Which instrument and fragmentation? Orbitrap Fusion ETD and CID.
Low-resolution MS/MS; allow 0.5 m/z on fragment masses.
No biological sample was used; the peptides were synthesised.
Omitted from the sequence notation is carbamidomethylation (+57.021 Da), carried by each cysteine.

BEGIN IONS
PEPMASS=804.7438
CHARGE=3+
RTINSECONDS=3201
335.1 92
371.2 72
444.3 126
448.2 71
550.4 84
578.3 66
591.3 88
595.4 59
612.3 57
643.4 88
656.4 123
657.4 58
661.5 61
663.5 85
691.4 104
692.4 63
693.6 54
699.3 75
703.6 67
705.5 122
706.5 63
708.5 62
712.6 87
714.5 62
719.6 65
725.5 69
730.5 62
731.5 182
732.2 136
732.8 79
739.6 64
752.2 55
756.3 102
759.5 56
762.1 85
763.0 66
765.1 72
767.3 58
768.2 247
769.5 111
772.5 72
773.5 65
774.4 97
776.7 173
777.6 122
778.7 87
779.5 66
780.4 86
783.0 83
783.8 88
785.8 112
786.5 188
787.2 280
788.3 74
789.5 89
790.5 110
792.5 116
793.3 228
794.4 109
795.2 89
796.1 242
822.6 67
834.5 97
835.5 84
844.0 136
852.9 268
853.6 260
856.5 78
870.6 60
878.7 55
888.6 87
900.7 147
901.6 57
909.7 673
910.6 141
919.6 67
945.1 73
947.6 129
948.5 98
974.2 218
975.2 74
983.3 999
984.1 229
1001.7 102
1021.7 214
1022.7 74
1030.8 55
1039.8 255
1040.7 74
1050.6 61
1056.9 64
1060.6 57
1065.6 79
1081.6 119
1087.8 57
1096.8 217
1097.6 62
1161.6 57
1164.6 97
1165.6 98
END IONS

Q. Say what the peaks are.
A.
371.2 → y3
656.4 → y6
769.5 → y7
856.5 → y8
1050.6 → y10
768.2 → y14(2+)
852.9 → y16(2+)
909.7 → y17(2+)
983.3 → y18(2+)
1039.8 → y19(2+)
1096.8 → y20(2+)
335.1 → b3
448.2 → b4
595.4 → b5
708.5 → b6
822.6 → b15(2+)
1021.7 → b19(2+)
578.3 → b5-17
691.4 → b6-17
789.5 → b7-18
790.5 → b7-17
657.4 → y6 isotope

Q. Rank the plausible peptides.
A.
1) GYNLFLVAAHEFGHSLGLDHSK (99%)

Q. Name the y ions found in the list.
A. y3, y6, y7, y8, y10, y14, y16, y17, y18, y19 and y20.